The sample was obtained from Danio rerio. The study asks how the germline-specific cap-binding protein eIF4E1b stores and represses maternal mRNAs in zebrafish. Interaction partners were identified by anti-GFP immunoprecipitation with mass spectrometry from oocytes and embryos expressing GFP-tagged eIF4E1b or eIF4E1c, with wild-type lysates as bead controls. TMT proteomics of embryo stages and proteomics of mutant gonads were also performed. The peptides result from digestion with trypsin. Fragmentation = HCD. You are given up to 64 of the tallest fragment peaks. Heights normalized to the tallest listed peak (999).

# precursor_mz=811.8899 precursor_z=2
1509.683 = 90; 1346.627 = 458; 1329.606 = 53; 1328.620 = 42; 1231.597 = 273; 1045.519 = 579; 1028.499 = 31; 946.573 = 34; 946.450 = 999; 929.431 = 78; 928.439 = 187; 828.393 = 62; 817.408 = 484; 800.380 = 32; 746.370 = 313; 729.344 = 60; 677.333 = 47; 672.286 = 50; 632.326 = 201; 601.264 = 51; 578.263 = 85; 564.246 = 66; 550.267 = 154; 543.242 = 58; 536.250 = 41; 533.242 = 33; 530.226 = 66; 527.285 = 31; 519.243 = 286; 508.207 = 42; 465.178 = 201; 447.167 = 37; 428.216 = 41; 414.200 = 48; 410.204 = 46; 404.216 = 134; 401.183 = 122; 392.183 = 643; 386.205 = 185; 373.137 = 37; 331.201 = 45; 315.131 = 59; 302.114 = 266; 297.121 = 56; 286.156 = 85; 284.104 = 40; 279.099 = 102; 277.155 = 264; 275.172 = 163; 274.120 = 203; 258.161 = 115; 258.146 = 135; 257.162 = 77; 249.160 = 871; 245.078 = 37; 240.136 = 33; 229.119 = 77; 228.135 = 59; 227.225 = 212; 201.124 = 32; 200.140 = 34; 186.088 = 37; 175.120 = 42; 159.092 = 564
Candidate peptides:
1. IYDWVEANLDEQK (very high)
Modifications: none | Molecular formula: C73H107N17O25 | Mass error: +1.8 ppm | Bonds covered: 11 of 12 | Protein match: Eukaryotic translation initiation factor 4 gamma 1a isoform X1 (eif4g1a, A0A8M3B020) | Location: 1501-1513 | Observed mass: 1621.765 Da
Fragment ions:
  275.172 y2
  404.216 y3
  519.243 y4
  632.326 y5
  746.370 y6
  817.408 y7
  946.450 y8
  1045.519 y9
  1231.597 y10
  1346.627 y11
  1509.683 y12
  277.155 b2
  392.183 b3
  578.263 b4
  677.333 b5
  257.162 y2-H2O
  258.146 y2-NH3
  386.205 y3-H2O
  729.344 y6-NH3
  800.380 y7-NH3
  928.439 y8-H2O
  929.431 y8-NH3
  1028.499 y9-NH3
  1328.620 y11-H2O
  1329.606 y11-NH3
  249.160 a2
  550.267 a4
  186.088 internal-AN
  200.140 internal-NL-CO
  201.124 internal-VE-CO
  228.135 internal-NL
  229.119 internal-VE
  245.078 internal-DE
  258.161 internal-WV-CO
  274.120 internal-DW-CO
  279.099 internal-YD
  286.156 internal-WV
  297.121 internal-EAN-H2O
  302.114 internal-DW
  315.131 internal-EAN
  373.137 internal-DEQ
  401.183 internal-DWV
  414.200 internal-VEAN
  428.216 internal-EANL
  465.178 internal-YDW
  530.226 internal-DWVE
  564.246 internal-YDWV
  159.092 immonium W